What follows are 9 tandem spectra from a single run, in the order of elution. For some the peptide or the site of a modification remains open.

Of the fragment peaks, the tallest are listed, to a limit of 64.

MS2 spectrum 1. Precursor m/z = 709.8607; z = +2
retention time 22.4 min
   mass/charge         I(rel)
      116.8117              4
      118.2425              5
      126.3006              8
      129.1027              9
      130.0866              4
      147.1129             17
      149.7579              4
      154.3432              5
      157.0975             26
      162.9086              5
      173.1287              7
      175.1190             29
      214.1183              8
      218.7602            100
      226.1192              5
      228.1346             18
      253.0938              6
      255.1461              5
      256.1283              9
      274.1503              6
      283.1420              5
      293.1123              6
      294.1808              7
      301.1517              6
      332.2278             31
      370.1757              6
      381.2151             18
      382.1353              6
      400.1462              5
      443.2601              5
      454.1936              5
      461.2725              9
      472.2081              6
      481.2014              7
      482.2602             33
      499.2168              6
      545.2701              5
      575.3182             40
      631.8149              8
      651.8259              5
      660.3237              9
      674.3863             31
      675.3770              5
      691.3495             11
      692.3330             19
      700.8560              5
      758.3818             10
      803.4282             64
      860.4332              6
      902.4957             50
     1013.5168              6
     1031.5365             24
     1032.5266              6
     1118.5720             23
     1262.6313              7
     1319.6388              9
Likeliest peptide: VGGSSEVEVNEK(+57.02)K
Chance of being right: 90%
Other contenders: none in contention
Formula: C58H99N17O24 | Theoretical neutral mass: 1417.7049 Da | Protein's organism: Drosophila melanogaster | Stretches of unproven order: none
Explained peaks:
- 147.1129: y1
- 332.2278: y2
- 461.2725: y3
- 575.3182: y4
- 674.3863: y5
- 803.4282: y6
- 902.4957: y7
- 1031.5365: y8
- 1118.5720: y9
- 1262.6313: y11
- 631.8149: y11^2+
- 1319.6388: y12
- 660.3237: y12^2+
- 157.0975: b2
- 214.1183: b3
- 301.1517: b4
- 130.0866: y1-17
- 443.2601: y3-18
- 1013.5168: y8-18
- 283.1420: b4-18
- 370.1757: b5-18
- 499.2168: b6-18
- 129.1027: a2
- 700.8560: prec-18^2+
- 472.2081: internal EVNE

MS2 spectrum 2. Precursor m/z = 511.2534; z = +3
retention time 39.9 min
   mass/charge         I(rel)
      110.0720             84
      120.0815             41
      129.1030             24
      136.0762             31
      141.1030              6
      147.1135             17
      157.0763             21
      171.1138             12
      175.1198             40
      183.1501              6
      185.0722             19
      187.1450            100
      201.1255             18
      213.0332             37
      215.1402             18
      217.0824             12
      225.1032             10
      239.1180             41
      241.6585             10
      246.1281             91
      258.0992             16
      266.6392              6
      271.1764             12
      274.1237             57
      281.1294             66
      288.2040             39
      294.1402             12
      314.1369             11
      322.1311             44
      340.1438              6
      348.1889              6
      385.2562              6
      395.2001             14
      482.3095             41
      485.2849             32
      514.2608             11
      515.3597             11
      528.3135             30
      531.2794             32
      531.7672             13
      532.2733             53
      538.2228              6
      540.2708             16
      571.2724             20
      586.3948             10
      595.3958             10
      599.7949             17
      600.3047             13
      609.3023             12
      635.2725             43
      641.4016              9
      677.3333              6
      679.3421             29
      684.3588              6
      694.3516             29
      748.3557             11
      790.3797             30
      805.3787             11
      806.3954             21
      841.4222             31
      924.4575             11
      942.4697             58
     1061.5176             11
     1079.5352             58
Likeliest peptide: AQHSNEM(+15.99)MAAILAK isolated at M+1
Chance of being right: 20%
Other contenders: AQHSNEMM(+15.99)AAILAK isolated at M+1 20%; TLDAM(+15.99)C(+57.02)PMLPLPR isolated at M+1 10%
Explained peaks for the first candidate:
- 147.1135: y1
- 515.3597: y5
- 586.3948: y6
- 129.1030: y1-18
- 201.1255: y2-17
- 110.0720: H immonium

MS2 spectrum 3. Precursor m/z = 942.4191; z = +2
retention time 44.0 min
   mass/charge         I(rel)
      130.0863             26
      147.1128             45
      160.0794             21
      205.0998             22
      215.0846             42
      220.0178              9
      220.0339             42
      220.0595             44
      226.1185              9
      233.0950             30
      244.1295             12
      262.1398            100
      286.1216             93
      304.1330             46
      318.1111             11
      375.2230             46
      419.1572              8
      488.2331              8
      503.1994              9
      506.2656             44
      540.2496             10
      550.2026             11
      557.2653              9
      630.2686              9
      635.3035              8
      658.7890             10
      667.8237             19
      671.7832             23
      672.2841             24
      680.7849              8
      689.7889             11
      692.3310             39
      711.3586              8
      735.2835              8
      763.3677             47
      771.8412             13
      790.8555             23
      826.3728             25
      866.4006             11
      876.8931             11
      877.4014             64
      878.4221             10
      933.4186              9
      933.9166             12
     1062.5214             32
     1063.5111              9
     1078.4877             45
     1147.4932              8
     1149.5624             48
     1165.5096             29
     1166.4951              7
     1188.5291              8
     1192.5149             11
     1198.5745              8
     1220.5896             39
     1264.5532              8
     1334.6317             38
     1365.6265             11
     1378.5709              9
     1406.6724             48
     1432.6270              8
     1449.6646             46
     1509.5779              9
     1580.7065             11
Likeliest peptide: MTAMDNASK(+57.02)NAGEMIDK
Chance of being right: 90%
Other contenders: none in contention
Formula: C74H126N22O29S3 | Theoretical neutral mass: 1882.8223 Da | Protein's organism: Drosophila melanogaster | Stretches of unproven order: none
Explained peaks:
- 147.1128: y1
- 262.1398: y2
- 375.2230: y3
- 506.2656: y4
- 635.3035: y5
- 692.3310: y6
- 763.3677: y7
- 877.4014: y8
- 1062.5214: y9
- 1149.5624: y10
- 1220.5896: y11
- 1334.6317: y12
- 667.8237: y12^2+
- 1449.6646: y13
- 1580.7065: y14
- 790.8555: y14^2+
- 826.3728: y15^2+
- 876.8931: y16^2+
- 233.0950: b2
- 304.1330: b3
- 550.2026: b5
- 735.2835: b7
- 1192.5149: b11
- 1378.5709: b13
- 689.7889: b13^2+
- 130.0863: y1-17
- 244.1295: y2-18
- 1432.6270: y13-17
- 215.0846: b2-18
- 286.1216: b3-18
- 680.7849: b13-18^2+
- 205.0998: a2
- 933.4186: prec-18^2+
- 933.9166: prec-17^2+
- 318.1111: internal AMD
- 419.1572: internal TAMD

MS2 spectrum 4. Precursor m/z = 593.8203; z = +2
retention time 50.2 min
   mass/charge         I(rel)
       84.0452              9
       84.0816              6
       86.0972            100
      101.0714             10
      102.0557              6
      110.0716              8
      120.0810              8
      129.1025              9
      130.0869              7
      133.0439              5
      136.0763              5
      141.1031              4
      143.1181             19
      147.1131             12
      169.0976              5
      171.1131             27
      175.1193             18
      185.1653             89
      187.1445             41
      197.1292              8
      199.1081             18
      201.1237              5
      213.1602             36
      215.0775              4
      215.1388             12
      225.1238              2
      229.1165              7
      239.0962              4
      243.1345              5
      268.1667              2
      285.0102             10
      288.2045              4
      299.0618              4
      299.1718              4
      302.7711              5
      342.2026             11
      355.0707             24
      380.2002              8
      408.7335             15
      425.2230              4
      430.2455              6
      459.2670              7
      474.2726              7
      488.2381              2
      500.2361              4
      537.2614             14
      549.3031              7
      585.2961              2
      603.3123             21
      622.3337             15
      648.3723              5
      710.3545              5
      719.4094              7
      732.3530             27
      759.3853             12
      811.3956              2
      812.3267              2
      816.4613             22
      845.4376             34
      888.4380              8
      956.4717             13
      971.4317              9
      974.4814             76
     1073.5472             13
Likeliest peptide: IVELEEE(+57.02)LR
Chance of being right: 70%
Other contenders: IVELEE(+57.02)ELR 5%
Explained peaks for the first candidate:
- 175.1193: y1
- 288.2045: y2
- 474.2726: y3
- 603.3123: y4
- 732.3530: y5
- 845.4376: y6
- 974.4814: y7
- 1073.5472: y8
- 213.1602: b2
- 342.2026: b3
- 585.2961: y4-18
- 956.4717: y7-18
- 185.1653: a2
- 201.1237: internal VE-28
- 215.1388: internal EL-28
- 225.1238: internal EL-18
- 229.1165: internal VE
- 243.1345: internal EL
- 84.0452: E-18 immonium
- 86.0972: L/I immonium
- 102.0557: E immonium

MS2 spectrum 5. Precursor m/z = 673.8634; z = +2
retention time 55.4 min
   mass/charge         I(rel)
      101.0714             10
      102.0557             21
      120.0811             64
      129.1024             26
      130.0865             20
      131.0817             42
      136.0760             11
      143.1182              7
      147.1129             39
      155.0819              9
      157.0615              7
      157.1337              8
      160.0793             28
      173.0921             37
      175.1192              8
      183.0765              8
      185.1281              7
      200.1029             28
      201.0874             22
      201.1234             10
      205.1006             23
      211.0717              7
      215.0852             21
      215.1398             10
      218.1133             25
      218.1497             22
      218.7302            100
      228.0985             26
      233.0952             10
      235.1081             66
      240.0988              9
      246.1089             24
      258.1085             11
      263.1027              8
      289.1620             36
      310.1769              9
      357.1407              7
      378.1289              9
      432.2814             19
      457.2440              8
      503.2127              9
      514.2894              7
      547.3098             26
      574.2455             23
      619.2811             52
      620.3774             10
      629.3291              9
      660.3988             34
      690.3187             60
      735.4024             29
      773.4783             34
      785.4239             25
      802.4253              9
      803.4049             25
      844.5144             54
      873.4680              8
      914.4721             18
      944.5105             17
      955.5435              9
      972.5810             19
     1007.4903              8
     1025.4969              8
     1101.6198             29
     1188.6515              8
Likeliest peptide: (+57.02)-TSEQALLDTIAK
Chance of being right: 85%
Other contenders: none in contention
Formula: C57H99N15O22 | Theoretical neutral mass: 1345.7089 Da | Protein's organism: Drosophila melanogaster | Stretches of unproven order: T9-I10
Explained peaks:
- 147.1129: y1
- 218.1497: y2
- 432.2814: y4
- 547.3098: y5
- 660.3988: y6
- 773.4783: y7
- 844.5144: y8
- 972.5810: y9
- 1101.6198: y10
- 1188.6515: y11
- 246.1089: b2
- 503.2127: b4
- 574.2455: b5
- 129.1024: y1-18
- 130.0865: y1-17
- 201.1234: y2-17
- 955.5435: y9-17
- 228.0985: b2-18
- 357.1407: b3-18
- 131.0817: a1
- 218.1133: a2
- 101.0714: Q immonium
- 102.0557: E immonium

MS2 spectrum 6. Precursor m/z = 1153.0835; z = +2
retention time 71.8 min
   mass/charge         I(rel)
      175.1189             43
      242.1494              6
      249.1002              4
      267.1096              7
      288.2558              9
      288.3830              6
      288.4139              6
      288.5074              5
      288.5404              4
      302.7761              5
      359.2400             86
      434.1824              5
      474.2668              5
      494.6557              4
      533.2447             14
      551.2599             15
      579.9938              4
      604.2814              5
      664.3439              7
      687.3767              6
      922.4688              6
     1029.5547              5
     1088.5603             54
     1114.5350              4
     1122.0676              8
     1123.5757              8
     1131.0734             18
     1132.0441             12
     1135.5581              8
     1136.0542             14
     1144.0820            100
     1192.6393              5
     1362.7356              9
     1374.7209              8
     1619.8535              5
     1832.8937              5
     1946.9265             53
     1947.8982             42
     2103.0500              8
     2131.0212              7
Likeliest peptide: EHANVIQEAVYQTIVNDAIR + a sodium ion in place of a proton (+21.982 Da) (site open)
Chance of being right: 90%
Other contenders: none in contention
Protein's organism: Drosophila melanogaster
Explained peaks:
- 175.1189: y1
- 359.2400: y3
- 474.2668: y4
- 687.3767: y6
- 1029.5547: y9
- 1192.6393: y10
- 1362.7356: y12
- 1088.5603: y19^2+
- 267.1096: b2
- 551.2599: b5
- 664.3439: b6
- 1946.9265: b17
- 2131.0212: b19
- 249.1002: b2-18
- 434.1824: b4-18
- 533.2447: b5-18
- 2103.0500: a19
- 1144.0820: prec-18^2+
- 242.1494: internal IQ

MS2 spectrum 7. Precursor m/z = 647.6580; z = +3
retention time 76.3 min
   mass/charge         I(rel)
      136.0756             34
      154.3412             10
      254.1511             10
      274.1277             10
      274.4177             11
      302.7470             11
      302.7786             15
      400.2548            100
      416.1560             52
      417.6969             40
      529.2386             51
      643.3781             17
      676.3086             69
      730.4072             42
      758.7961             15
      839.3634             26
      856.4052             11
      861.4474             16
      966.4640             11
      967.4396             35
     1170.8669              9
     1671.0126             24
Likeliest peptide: (+27.99)-SYHIFYQIMSGSVPGVK
Chance of being right: 80%
Other contenders: S(+27.99)YHIFYQIMSGSVPGVK 5%
Explained peaks for the first candidate:
- 400.2548: y4
- 643.3781: y7
- 730.4072: y8
- 861.4474: y9
- 416.1560: b3
- 529.2386: b4
- 676.3086: b5
- 839.3634: b6
- 254.1511: internal VPG
- 136.0756: Y immonium

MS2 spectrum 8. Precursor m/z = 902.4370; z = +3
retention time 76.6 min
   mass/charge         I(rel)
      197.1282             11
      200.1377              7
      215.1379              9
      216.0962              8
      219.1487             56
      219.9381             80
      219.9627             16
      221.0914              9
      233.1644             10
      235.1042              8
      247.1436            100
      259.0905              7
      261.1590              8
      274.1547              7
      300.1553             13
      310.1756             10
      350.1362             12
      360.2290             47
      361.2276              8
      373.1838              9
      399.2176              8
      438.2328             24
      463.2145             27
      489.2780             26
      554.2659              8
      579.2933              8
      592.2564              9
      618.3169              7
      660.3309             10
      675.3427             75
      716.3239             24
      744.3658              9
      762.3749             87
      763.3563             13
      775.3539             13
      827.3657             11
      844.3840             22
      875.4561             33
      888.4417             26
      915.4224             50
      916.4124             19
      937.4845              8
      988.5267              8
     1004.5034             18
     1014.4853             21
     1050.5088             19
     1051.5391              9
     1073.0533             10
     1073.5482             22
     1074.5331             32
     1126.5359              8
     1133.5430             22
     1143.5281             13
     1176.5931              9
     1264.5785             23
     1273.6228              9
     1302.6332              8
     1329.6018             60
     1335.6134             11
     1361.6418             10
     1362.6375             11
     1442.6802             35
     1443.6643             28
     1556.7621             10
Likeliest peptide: YALTQLYGSAPGFAMEELSGESLNR isolated at M+1
Chance of being right: 90%
Other contenders: none in contention
Formula: C119H182N30O40S | Theoretical neutral mass: 2703.2850 Da | Stretches of unproven order: Y1-A2, L3-F13, S22-R25
Explained peaks:
- 489.2780: y4
- 618.3169: y5
- 675.3427: y6
- 762.3749: y7
- 875.4561: y8
- 438.2328: y8^2+
- 1004.5034: y9
- 1133.5430: y10
- 1264.5785: y11
- 1335.6134: y12
- 235.1042: b2
- 744.3658: y7-18
- 216.0962: internal GSA
- 373.1838: internal APGF

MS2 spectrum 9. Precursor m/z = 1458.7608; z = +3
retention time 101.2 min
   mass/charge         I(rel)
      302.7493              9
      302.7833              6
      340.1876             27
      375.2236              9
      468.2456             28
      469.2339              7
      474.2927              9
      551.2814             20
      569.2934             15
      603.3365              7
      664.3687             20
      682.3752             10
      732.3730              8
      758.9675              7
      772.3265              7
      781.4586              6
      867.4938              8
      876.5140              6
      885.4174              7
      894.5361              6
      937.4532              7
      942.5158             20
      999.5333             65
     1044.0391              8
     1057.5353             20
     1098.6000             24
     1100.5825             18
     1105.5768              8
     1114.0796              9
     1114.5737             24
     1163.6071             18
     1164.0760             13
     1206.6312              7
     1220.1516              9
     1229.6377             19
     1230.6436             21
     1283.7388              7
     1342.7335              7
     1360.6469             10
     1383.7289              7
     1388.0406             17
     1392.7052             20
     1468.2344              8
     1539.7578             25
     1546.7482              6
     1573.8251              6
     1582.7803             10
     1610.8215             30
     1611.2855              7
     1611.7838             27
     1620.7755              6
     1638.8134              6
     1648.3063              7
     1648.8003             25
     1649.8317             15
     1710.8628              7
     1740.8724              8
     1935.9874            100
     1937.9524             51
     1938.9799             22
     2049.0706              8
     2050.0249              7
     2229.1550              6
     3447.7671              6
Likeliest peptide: LVPLEQTIK(+57.02)GFSAILAGDYDHLPEVAFYMVGPIEEVVEK
Chance of being right: 40%
Other contenders: none in contention
Explained peaks:
- 375.2236: y3
- 474.2927: y4
- 603.3365: y5
- 732.3730: y6
- 942.5158: y8
- 999.5333: y9
- 1098.6000: y10
- 1229.6377: y11
- 1392.7052: y12
- 1539.7578: y13
- 1610.8215: y14
- 1935.9874: y17
- 2049.0706: y18
- 1648.3063: y30^2+
- 1740.8724: y31^2+
- 1388.0406: y37^3+
- 781.4586: b7
- 894.5361: b8
- 1283.7388: b11
- 1163.6071: b21^2+
- 1220.1516: b22^2+
- 1638.8134: b29^2+
- 2050.0249: b37^2+
- 1611.2855: y29-17^2+
- 876.5140: b8-18
- 340.1876: internal PLE
- 468.2456: internal PLEQ
- 569.2934: internal PLEQT
- 682.3752: internal PLEQTI
- 1230.6436: y11 M+1
- 1648.8003: y30^2+ M+1

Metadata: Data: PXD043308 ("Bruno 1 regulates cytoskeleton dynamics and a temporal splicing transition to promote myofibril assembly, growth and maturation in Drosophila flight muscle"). Organism of origin: Drosophila melanogaster. Protease for the digest: trypsin. Which instrument and fragmentation? Q Exactive HF and HCD.